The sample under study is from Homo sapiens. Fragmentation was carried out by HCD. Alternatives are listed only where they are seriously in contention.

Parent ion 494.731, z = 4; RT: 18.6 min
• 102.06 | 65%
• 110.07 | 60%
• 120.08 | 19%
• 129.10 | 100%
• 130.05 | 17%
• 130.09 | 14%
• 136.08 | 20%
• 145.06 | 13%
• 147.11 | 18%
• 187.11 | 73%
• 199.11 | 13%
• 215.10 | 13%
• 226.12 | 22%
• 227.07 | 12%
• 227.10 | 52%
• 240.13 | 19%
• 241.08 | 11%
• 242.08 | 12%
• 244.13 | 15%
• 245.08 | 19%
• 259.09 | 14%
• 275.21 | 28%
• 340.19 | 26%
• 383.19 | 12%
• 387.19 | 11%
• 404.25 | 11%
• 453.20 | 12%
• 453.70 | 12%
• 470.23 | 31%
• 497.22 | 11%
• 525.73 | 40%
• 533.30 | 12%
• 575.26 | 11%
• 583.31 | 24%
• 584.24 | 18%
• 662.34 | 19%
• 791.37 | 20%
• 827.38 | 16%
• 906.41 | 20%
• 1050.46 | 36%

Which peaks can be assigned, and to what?
m/z 147.11: y1 +K
m/z 275.21: y2 +K
m/z 404.25: y3 +E
m/z 533.30: y4 +E
m/z 662.34: y5 +E
m/z 791.37: y6 +E
m/z 906.41: y7 +D
m/z 453.70: y7²⁺
m/z 497.22: y8²⁺ +S
m/z 1050.46: y9 +G
m/z 525.73: y9²⁺
m/z 575.26: y10²⁺ +V
m/z 244.13: b2 +DK
m/z 470.23: b4 +PE
m/z 583.31: b5 +I
m/z 827.38: b7 +ED
m/z 129.10: y1-H2O
m/z 130.09: y1-NH3
m/z 387.19: y6-H2O²⁺
m/z 226.12: b2-H2O
m/z 227.10: b2-NH3
m/z 453.20: b4-NH3
m/z 145.06: GS internal
m/z 187.11: DV-CO internal
m/z 215.10: DV internal
m/z 227.07: ED-H2O internal
m/z 241.08: EE-H2O internal
m/z 245.08: ED internal
m/z 259.09: EE internal
m/z 340.19: PEI internal
m/z 102.06: immonium E

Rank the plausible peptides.
DKPEIEDVGSDEEEEKK
Confidence: secure, 99%
Other contenders: nothing close

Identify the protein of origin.
Heat shock protein HSP 90-alpha A2 (HSP90AA2P, Q14568), residues 254 to 270; number of other genes with the same peptide: 2.

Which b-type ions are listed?
b2, b4, b5 and b7.

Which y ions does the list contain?
y1, y2, y3, y4, y5, y6, y7, y8, y9 and y10.

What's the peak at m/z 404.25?
m/z 404.25: y3, the last 3 residues (EKK), charge 1+.